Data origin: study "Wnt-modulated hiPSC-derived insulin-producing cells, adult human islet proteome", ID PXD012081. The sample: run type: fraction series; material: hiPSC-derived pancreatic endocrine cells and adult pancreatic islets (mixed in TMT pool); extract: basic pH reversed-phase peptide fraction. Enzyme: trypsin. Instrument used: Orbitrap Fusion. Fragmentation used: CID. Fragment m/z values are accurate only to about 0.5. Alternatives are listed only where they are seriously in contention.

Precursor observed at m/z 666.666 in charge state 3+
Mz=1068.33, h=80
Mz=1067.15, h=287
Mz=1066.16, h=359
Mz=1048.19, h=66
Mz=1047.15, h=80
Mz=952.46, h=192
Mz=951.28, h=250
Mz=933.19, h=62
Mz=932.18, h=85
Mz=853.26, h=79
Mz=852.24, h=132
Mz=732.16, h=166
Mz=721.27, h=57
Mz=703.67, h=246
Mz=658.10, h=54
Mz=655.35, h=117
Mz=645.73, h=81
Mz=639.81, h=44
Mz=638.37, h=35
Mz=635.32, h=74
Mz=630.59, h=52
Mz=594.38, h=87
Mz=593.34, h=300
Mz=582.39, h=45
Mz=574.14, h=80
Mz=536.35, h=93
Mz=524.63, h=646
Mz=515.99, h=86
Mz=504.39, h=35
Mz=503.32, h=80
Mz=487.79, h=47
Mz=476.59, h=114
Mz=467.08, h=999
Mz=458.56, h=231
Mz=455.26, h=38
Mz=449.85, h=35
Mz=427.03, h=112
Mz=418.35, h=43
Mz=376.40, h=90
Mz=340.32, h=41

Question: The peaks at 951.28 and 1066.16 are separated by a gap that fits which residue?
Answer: A residue mass of 115.03, that of aspartate (D), matches the observed gap of 114.88.

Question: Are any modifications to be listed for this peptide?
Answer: Yes, the following: a TMT 6/10/11-plex tag on the N-terminus, carbamidomethylation on C12 and a TMT 6/10/11-plex tag on K13.

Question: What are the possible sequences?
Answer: (+229.16)-SGEYWVDPNQGC(+57.02)K(+229.16), 99%

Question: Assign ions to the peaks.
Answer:
y2 536.35
y3 593.34
y4 721.27
y5^2 418.35
y6 932.18
y7 1047.15
b3 503.32
b5 852.24
b6 951.28
b6^2 476.59
b7 1066.16
b8^2 582.39
b10^2 703.67
b11^2 732.16
y6^2 or b6-18^2 467.08
y7^2 or b7-18^2 524.63
b3 iso1 504.39
y3 iso1 594.38
b5 iso1 853.26
y6 iso1 933.19
b6 iso1 952.46
y7 iso1 1048.19
b7 iso1 1067.15

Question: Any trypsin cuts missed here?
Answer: None were missed.

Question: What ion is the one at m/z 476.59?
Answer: m/z 476.59 corresponds to b6^2, i.e. the first 6 residues (SGEYWV), charge 2+.